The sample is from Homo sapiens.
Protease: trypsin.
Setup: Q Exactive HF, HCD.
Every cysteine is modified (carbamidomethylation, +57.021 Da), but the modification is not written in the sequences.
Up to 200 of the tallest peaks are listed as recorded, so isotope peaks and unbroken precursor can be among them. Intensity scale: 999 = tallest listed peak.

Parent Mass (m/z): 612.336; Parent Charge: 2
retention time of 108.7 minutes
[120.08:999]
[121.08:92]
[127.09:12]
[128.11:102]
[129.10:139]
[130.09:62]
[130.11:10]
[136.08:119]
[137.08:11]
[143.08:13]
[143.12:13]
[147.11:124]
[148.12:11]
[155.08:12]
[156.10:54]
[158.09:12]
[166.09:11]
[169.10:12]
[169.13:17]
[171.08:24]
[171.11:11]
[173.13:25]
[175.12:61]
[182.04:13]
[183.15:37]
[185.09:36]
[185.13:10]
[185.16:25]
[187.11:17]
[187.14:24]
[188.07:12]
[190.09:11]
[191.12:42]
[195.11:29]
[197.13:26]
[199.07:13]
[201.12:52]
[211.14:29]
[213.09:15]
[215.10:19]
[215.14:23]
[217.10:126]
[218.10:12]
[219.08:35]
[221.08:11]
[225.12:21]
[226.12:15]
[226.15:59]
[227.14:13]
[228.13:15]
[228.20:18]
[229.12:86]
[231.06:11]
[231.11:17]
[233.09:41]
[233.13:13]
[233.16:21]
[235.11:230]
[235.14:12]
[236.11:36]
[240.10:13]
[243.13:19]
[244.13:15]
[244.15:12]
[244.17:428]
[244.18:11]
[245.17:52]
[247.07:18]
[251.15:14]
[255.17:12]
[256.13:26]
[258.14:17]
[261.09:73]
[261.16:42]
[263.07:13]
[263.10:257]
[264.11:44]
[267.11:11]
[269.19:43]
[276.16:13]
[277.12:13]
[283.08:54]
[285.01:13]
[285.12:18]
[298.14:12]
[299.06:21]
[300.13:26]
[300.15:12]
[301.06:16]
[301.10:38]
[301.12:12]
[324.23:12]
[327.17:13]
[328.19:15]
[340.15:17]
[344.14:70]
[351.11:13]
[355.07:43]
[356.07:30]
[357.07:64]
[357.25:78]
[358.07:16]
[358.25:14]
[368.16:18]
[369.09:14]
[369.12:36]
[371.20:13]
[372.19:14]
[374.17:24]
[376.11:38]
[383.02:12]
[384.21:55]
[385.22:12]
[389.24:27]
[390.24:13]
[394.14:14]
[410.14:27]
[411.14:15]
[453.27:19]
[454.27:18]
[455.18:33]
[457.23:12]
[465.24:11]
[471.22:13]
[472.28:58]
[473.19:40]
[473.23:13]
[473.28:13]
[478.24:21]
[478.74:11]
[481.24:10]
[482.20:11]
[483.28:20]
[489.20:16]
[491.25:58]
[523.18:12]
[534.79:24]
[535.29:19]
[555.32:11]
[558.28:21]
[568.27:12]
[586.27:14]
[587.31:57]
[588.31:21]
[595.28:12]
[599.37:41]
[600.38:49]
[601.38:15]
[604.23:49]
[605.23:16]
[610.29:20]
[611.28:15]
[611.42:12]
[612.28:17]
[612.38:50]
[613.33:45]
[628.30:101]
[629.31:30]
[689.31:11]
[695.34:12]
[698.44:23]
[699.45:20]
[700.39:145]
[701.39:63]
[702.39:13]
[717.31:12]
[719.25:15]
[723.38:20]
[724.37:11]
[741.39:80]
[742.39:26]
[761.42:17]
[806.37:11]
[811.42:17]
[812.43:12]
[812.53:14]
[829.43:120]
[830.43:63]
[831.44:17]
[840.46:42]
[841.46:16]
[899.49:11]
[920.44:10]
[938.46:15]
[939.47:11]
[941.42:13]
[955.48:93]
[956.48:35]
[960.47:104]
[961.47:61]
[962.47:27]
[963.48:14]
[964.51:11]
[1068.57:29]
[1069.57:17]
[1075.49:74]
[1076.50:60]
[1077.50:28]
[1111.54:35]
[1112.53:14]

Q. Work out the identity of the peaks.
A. 147.11: y1 +K; 261.16: y2 +N; 491.25: y4 +TE; 628.30: y5 +H; 741.39: y6 +I; 371.20: y6++; 840.46: y7 +V; 955.48: y8 +D; 478.24: y8++; 1068.57: y9 +L; 534.79: y9++; 156.10: b1 +(ac)-L; 269.19: b2 +L; 384.21: b3 +D; 483.28: b4 +V; 129.10: y1-H2O; 130.09: y1-NH3; 244.13: y2-NH3; 372.19: y3-H2O; 473.23: y4-H2O; 610.29: y5-H2O; 723.38: y6-H2O; 938.46: y8-NH3; 128.11: a1; 130.11: y1-H2O isotope; 148.12: y1 isotope; 385.22: b3 isotope; 478.74: y8++ isotope; 535.29: y9++ isotope; 629.31: y5 isotope; 742.39: y6 isotope; 841.46: y7 isotope; 939.47: y8-NH3 isotope; 956.48: y8 isotope; 1069.57: y9 isotope

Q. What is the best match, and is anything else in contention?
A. (ac)-LLDVIHTENK, fairly high